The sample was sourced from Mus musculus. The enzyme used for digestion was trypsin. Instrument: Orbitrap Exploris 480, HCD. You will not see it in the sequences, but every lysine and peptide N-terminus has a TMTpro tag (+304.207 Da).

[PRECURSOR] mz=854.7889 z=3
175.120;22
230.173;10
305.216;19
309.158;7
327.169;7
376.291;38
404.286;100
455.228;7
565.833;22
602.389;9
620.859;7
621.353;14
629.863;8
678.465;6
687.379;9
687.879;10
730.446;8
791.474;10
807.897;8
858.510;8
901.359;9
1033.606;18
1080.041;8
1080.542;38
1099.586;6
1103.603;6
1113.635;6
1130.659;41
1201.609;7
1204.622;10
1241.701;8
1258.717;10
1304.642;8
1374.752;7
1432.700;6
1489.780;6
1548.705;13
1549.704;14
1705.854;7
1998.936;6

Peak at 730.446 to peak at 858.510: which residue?
Observed 128.064, residue mass 128.059, matched to glutamine (Q).

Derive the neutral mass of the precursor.
Applying (m/z − 1.00728) × 3 yields 2561.345 Da.

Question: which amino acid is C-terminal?
R = arginine.

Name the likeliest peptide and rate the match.
#1 VPTQQSEDDQPPEEAKR - 0.99

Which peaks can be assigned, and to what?
y1 175.120, intact tag 305.216, internal PTQ-H2O 309.158, internal PTQ 327.169, a1 376.291, b1 404.286, internal PTQQ 455.228, y7 2+ 565.833, b3 602.389, y8-H2O 2+ 620.859, y8-NH3 2+ 621.353, y8 2+ 629.863, y3 678.465, y9 2+ 687.379, y9 2+ isotope 687.879, b4 730.446, b5 858.510, y6 1033.606, y16 2+ 1080.041, y7-NH3 1113.635, y7 1130.659, y8-NH3 1241.701, y8 1258.717, b9 1304.642, b10 1432.700

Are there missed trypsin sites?
Missed cleavage count: 1; located after K16.

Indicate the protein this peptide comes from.
480-kDa ankyrinG (Ank3, W6PPR4), residues 2667 to 2683.

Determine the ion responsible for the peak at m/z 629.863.
Peak at m/z 629.863, assigned y8 2+: the last 8 residues (QPPEEAKR), charge 2+.